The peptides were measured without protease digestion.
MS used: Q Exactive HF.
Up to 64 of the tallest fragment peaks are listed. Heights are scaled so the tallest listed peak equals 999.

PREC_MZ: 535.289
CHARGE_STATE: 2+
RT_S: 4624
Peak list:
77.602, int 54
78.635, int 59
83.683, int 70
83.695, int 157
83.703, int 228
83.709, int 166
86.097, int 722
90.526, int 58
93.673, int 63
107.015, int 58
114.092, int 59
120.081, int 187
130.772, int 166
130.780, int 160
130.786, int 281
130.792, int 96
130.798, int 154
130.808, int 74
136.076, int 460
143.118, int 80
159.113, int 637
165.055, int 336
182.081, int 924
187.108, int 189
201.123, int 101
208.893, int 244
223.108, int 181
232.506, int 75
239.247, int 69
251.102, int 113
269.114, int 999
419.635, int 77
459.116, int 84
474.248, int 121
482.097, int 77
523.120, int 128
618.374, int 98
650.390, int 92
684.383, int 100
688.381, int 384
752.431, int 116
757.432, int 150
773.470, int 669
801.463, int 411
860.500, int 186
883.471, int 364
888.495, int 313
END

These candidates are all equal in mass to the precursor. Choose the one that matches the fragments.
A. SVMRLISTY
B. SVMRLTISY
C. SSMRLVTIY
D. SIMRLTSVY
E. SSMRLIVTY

B: SVMRLTISY. b and y ions that find a matching peak: 6 for A, 9 for B, 2 for C, 3 for D and 3 for E.

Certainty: near certain, 99%
Interpreted peaks: 86.097 (L/I immonium), 136.076 (Y immonium), 159.113 (a2), 182.081 (y1), 187.108 (b2), 201.123 (IS internal), 251.102 (y2-H2O), 269.114 (y2), 474.248 (b4), 688.381 (b6), 752.431 (y6), 773.470 (a7), 801.463 (b7), 860.500 (a8), 883.471 (y7), 888.495 (b8)